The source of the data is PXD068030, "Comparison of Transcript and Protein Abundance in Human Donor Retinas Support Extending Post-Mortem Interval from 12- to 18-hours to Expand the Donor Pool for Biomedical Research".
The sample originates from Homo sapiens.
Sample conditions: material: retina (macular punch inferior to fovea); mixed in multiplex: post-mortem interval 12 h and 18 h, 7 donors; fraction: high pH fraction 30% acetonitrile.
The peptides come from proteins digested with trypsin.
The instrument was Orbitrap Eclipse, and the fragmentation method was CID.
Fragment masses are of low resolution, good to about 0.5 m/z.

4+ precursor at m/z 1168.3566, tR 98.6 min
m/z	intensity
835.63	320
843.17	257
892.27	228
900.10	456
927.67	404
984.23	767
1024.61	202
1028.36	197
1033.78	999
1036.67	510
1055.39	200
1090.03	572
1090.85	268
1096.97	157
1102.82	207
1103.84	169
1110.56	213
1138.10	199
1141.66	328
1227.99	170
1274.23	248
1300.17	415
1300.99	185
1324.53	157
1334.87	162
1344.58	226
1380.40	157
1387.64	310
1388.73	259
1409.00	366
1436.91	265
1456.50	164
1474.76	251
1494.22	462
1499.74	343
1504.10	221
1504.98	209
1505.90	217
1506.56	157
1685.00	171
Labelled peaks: [(1387.64, "y12"), (1474.76, "y13"), (1685.00, "y15"), (843.17, "y15^2+"), (900.10, "y16^2+"), (1036.67, "y19^2+"), (1409.00, "y26^2+"), (1380.40, "y35^3+"), (835.63, "b9^2+"), (892.27, "b10^2+"), (927.67, "b11^2+"), (984.23, "b12^2+"), (1033.78, "b13^2+"), (1090.03, "b14^2+"), (1300.17, "b18^2+"), (1436.91, "b21^2+"), (1494.22, "b22^2+"), (1499.74, "b36^3+"), (1388.73, "y12 iso1")]
Best match: (tmtpro)-QVFAENK(tmtpro)DEIALVLFGTDGTDNPLSGGDQYQNITVHR, probable
Theoretical neutral mass: 4669.3909 Da
Precursor error: +1.4 ppm
Explained intensity: 64%
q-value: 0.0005
Protein: X-ray repair cross-complementing protein 5 (XRCC5, P13010)
Protein positions: 45-81
Organism: Homo sapiens
Neutral mass: 4669.397 Da